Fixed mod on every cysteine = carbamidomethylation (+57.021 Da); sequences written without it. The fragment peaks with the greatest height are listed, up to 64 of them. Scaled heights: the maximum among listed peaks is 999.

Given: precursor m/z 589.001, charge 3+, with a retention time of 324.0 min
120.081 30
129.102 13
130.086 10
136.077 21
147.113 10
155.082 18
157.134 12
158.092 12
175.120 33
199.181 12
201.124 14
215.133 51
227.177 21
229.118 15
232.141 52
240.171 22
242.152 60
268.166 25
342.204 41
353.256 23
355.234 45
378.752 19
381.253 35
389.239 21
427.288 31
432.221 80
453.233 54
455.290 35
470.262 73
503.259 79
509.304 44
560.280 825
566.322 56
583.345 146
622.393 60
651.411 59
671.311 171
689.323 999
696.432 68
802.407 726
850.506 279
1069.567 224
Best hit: IQLLDLPGIIEGAAEGR - 98%
Explained intensity: 90%
Backbone bonds with an ion: 12 of 16
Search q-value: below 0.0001
Taxon: Toxoplasma gondii
Assignments:
120.081 30 ?
129.102 13 ?
130.086 10 ?
136.077 21 ?
147.113 10 ?
155.082 18 internal PG
157.134 12 ?
158.092 12 y1-NH3+
175.120 33 y1+
199.181 12 internal LL-CO
201.124 14 internal LD-CO
215.133 51 ?
227.177 21 internal LL
229.118 15 internal LD
232.141 52 y2+
240.171 22 ?
242.152 60 b2+
268.166 25 internal LPG
342.204 41 internal LLD
353.256 23 ?
355.234 45 b3+
378.752 19 ?
381.253 35 internal LPGI
389.239 21 ?
427.288 31 ?
432.221 80 y4+
453.233 54 ?
455.290 35 internal LLDL
470.262 73 internal QLLD
503.259 79 y5+
509.304 44 ?
560.280 825 y6+
566.322 56 b5-NH3+
583.345 146 b5+
622.393 60 ?
651.411 59 ?
671.311 171 y7-H2O+
689.323 999 y7+
696.432 68 b6+
802.407 726 y8+
850.506 279 b8+
1069.567 224 y11+

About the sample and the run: Organisms in this study: Homo sapiens and Toxoplasma gondii RH. Sample conditions: strain: RH AP2XII-1 mAID / AP2XI-2 mAID; material: infected human foreskin fibroblast cells; genotype: AP2XII-1 and AP2XI-2 conditional double knockdown (auxin-inducible degron); treatment: indole-3-acetic acid (AP2 depletion); time: 48 h; medium: DMEM with 10% fetal bovine serum. The digesting enzyme was trypsin. Instrument used: Q Exactive HF.